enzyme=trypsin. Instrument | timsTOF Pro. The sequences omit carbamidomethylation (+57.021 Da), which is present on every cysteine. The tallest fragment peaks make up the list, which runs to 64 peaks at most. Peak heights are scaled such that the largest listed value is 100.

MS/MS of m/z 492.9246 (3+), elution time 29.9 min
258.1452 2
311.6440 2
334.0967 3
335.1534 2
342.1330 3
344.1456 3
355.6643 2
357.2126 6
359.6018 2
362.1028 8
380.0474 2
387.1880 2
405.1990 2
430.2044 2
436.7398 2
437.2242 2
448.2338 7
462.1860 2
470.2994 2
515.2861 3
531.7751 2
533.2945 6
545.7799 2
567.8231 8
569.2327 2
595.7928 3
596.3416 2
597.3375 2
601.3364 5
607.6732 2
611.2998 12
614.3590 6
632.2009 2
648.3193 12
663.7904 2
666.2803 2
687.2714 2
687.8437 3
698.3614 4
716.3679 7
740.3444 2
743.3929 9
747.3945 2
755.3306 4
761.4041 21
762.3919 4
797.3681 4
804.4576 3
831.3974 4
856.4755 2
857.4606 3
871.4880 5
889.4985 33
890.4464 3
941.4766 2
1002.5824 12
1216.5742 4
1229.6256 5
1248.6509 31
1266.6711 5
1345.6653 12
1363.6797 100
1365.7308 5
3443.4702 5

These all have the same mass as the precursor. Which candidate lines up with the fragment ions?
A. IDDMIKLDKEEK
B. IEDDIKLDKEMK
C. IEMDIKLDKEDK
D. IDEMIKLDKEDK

Choose A, IDDMIKLDKEEK. Number of matched b and y ions: 10 for A, 1 for B, 2 for C and 3 for D.

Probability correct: 0.99
Fragment ions: y2-H2O 258.1452, b3 344.1456, internal KLD 357.2126, internal DDM 362.1028, y3-H2O 387.1880, y3 405.1990, y7-NH3^2 436.7398, internal IKLD 470.2994, y4-H2O 515.2861, y4 533.2945, y5 648.3193, b6-H2O 698.3614, b6 716.3679, y6-H2O 743.3929, y6 761.4041, y7-H2O 871.4880, y7 889.4985, y8 1002.5824, y10 1248.6509, y11-H2O 1345.6653, y11 1363.6797